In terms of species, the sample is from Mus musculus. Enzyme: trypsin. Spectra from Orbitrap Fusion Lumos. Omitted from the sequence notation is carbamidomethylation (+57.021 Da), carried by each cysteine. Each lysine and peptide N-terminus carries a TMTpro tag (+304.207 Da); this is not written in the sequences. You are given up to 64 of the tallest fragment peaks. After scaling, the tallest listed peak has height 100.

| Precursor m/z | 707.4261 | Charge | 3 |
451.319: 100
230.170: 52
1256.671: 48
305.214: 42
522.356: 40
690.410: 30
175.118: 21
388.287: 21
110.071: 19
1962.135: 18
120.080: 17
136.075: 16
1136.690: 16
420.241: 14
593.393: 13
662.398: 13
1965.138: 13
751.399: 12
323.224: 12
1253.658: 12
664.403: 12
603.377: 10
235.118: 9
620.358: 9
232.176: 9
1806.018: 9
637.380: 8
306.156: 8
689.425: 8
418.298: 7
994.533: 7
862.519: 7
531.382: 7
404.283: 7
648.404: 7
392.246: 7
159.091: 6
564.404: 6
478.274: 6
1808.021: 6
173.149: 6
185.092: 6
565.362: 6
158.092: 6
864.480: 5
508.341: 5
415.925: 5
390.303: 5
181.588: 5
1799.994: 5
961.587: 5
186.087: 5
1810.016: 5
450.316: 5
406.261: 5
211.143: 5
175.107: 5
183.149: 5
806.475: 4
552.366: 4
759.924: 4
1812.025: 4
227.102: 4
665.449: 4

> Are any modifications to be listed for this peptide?
The answer is no.

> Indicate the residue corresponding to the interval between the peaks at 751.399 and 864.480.
For a gap of 113.081, the match is leucine or isoleucine (L/I), with residue mass 113.084.

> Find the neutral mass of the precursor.
2119.256 Da, obtained as 3 × (m/z − 1.00728).

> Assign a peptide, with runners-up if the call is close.
SVEMLKEMIK (0.99)

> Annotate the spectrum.
305.21: intact tag
392.25: b1
451.32: y1
564.40: y2
620.36: b3
751.40: b4
806.48: y4-H2O
864.48: b5

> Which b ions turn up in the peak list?
b1, b3, b4 and b5.